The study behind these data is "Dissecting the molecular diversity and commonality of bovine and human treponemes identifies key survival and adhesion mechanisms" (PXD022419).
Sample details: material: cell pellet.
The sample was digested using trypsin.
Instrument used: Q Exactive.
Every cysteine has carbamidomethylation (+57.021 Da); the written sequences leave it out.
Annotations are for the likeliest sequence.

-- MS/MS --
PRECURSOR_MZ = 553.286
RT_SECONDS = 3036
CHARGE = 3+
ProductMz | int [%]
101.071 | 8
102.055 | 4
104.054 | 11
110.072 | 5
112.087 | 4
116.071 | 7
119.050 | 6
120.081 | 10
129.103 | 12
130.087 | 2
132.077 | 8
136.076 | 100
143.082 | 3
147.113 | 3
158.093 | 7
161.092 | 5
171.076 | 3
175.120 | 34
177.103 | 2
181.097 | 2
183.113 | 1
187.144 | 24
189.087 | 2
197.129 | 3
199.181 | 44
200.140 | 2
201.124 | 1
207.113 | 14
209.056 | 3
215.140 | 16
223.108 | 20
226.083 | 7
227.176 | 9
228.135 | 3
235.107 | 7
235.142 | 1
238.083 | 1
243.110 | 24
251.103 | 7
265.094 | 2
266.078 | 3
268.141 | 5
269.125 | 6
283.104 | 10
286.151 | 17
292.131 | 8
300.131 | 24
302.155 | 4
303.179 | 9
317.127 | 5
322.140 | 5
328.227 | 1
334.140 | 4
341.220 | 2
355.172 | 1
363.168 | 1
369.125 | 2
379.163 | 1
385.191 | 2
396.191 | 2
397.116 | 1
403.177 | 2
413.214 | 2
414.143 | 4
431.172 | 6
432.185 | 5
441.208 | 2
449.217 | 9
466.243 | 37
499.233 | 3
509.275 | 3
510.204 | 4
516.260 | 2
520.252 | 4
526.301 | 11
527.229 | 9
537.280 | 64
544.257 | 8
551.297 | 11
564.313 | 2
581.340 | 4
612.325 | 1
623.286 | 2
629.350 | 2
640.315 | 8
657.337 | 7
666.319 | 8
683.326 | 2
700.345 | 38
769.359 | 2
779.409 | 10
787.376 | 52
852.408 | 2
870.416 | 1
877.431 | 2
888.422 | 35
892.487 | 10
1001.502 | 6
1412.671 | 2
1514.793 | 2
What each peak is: 175.12 y1 +R | 303.18 y2 +Q | 466.24 y3 +Y | 537.28 y4 +A | 700.35 y5 +Y | 787.38 y6 +S | 888.42 y7 +T | 1001.50 y8 +I | 227.18 b2 +LI | 341.22 b3 +N | 526.30 b5 +QG | 657.34 b6 +M | 158.09 y1-NH3 | 286.15 y2-NH3 | 449.22 y3-NH3 | 520.25 y4-NH3 | 769.36 y6-H2O | 870.42 y7-H2O | 509.28 b5-NH3 | 640.32 b6-NH3 | 199.18 a2 | 629.35 a6 | 161.09 int(TS-CO) | 171.08 int(TS-H2O) | 187.14 int(IT-CO) | 189.09 int(TS) | 197.13 int(IT-H2O) | 200.14 int(IN-CO) | 207.11 int(YA-CO) | 215.14 int(IT) | 223.11 int(SY-CO) | 228.14 int(IN) | 235.11 int(YA) | 243.11 int(NQ) | 251.10 int(SY) | 292.13 int(YQ) | 300.13 int(NQG) | 302.16 int(GMI) | 317.13 int(QGM) | 322.14 int(SYA) | 363.17 int(AYQ) | 413.21 int(INQG) | 431.17 int(NQGM) | 101.07 imm Q | 104.05 imm M | 112.09 imm R-NH3 | 136.08 imm Y
Likeliest peptide: LINQGMITSYAYQR, probability 0.99
PTMs: none | Theoretical neutral mass: 1656.8294 Da | Explained intensity: 77% | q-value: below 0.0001 | Precursor neutral mass: 1656.836 Da | Order not shown by the fragments: Q4-G5